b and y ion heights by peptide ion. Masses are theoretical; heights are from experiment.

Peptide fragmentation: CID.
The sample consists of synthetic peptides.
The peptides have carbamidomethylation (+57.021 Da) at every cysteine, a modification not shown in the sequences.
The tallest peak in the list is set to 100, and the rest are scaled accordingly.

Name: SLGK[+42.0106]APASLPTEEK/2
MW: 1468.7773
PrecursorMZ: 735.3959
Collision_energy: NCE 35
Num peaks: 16
428.2504 11 b4
499.2875 23 b5
603.2985 23 y5
606.8271 2 y11++
635.3379 13 y12++
667.3774 4 b7
716.3825 6 y6
754.4094 2 b8
803.4146 7 y7
867.4935 12 b9
874.4517 2 y8
971.5044 100 y9
1042.5415 43 y10
1194.6365 2 b12
1269.6685 2 y12
1323.6791 2 b13

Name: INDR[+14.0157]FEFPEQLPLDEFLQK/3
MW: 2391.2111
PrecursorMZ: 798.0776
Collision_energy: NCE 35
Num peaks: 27
468.7323 2 b7++
495.2687 29 y8++
517.2587 1 b8++
535.3239 2 y4
551.8108 4 y9++
581.7800 4 b9++
615.8401 2 y10++
645.8093 34 b10++
664.3665 2 y5
702.3513 100 b11++
728.8878 16 y12++
750.8777 2 b12++
779.3934 10 y6
789.3890 4 b6
864.9332 1 b14++
892.4775 3 y7
929.4545 3 b15++
936.4574 15 b7
989.5302 83 y8
1002.9887 4 b16++
1059.5308 5 b17++
1102.6143 8 y9
1123.5601 7 b18++
1162.5527 3 b9
1230.6729 2 y10
1290.6113 3 b10
1403.6954 12 b11

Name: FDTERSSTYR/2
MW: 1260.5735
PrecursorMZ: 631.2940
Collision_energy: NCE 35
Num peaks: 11
263.1026 1 b2
338.1823 2 y2
385.2012 17 y6++
449.7225 2 y7++
500.2463 100 y8++
526.2620 3 y4
557.7598 2 y9++
613.2940 16 y5
649.2940 2 b5
924.4058 2 b8
1087.4691 6 b9

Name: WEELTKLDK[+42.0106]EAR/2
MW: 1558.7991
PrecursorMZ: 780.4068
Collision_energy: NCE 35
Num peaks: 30
246.1561 12 y2
316.1292 18 b2
375.1987 10 y3
387.2112 3 y6++
394.2029 1 b6++
445.1718 34 b3
451.2587 5 y7++
501.7826 9 y8++
508.2584 1 b8++
545.3042 77 y4
558.2559 26 b4
593.3112 5 b9++
622.8459 79 y10++
657.8325 7 b10++
659.3035 14 b5
660.3311 58 y5
687.3672 19 y11++
693.3510 9 b11++
773.4152 100 y6
787.3985 3 b6
900.4825 18 b7
901.5101 70 y7
1002.5579 88 y8
1015.5095 49 b8
1115.6418 41 y9
1185.6150 6 b9
1244.6844 24 y10
1314.6576 22 b10
1373.7271 3 y11
1385.6947 10 b11

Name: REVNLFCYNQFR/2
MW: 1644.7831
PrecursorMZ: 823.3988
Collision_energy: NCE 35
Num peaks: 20
286.1510 8 b2
385.2194 8 b3
450.2459 8 y3
499.2623 33 b4
564.2889 17 y4
612.3464 50 b5
662.8088 17 b10++
727.3522 33 y5
759.4148 100 b6
887.3829 42 y6
919.4454 58 b7
1034.4513 75 y7
1082.5088 50 b8
1147.5353 33 y8
1196.5518 50 b9
1261.5782 33 y9
1324.6102 42 b10
1360.6467 58 y10
1471.6787 58 b11
1489.6892 58 y11

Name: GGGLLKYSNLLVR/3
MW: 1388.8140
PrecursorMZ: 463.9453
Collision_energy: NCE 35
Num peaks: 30
172.0717 2 b3
175.1190 3 y1
194.1394 3 y3++
250.6814 6 y4++
274.1874 49 y2
285.1557 24 b4
307.7029 5 y5++
345.2027 1 b7++
351.2189 4 y6++
387.2714 100 y3
388.7187 29 b8++
398.2398 16 b5
432.7505 4 y7++
445.7402 26 b9++
496.7980 39 y8++
500.3555 22 y4
502.2822 61 b10++
526.3348 6 b6
553.3400 87 y9++
558.8242 21 b11++
608.3585 3 b12++
609.8821 11 y10++
614.3984 9 y5
638.3928 31 y11++
666.9036 1 y12++
689.3981 3 b7
701.4304 3 y6
776.4301 4 b8
890.4730 11 b9
1003.5571 4 b10

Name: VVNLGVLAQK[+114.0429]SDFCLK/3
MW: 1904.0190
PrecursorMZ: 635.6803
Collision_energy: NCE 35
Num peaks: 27
199.1441 5 b2
313.1870 10 b3
420.2275 2 y3
426.2711 5 b4
483.2926 2 b5
506.2500 7 y7++
567.2960 4 y4
568.8430 3 b10++
570.2793 6 y8++
582.3610 5 b6
605.7979 20 y9++
662.3399 22 y10++
669.8724 2 b12++
682.3229 4 y5
695.4450 3 b7
711.8741 6 y11++
740.3848 100 y12++
766.4822 2 b8
769.3549 9 y6
796.9269 26 y13++
823.4219 2 b14++
853.9484 58 y14++
894.5407 2 b9
903.4825 7 y15++
1011.4928 2 y7
1139.5514 1 y8
1210.5885 1 y9